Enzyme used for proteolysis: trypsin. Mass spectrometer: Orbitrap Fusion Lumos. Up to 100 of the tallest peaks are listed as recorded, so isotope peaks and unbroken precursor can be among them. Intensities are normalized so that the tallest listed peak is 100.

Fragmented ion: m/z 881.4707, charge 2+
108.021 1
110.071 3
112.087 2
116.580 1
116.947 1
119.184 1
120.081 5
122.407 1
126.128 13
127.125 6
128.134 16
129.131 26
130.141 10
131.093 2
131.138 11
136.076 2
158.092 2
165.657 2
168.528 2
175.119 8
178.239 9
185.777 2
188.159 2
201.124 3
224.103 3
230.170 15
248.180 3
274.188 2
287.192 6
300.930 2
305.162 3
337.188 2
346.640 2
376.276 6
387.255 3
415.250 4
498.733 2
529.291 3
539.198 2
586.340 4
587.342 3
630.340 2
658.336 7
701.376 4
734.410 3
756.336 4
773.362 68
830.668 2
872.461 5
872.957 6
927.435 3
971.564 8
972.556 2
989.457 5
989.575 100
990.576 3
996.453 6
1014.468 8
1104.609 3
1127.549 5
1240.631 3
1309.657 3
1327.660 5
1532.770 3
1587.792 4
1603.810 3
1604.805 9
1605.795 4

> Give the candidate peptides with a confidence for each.
[TMT6plex]-GQNEDPGSLLSLFR, firm

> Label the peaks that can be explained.
y9: 989.575
b5: 773.362
reporter ion: 129.131
reporter ion: 128.134
tag ion: 230.170
reporter ion: 126.128
reporter ion: 131.138
reporter ion: 130.141
b8: 1014.468
y1: 175.119
y9-H2O: 971.564
b4: 658.336
precursor-NH3^2: 872.957
b8-H2O: 996.453
b1: 287.192
reporter ion: 127.125
b9: 1127.549
b11: 1327.660
precursor-H2O^2: 872.461
imm. F: 120.081
b5-NH3: 756.336
b2: 415.250
y2-NH3: 305.162
y10: 1104.609
b3: 529.291
b7: 927.435
b11-H2O: 1309.657
y9 13C: 990.576
b10: 1240.631
SL internal: 201.124
a2: 387.255
a4: 630.340
y9-NH3: 972.556
y1-NH3: 158.092
imm. R-NH3: 112.087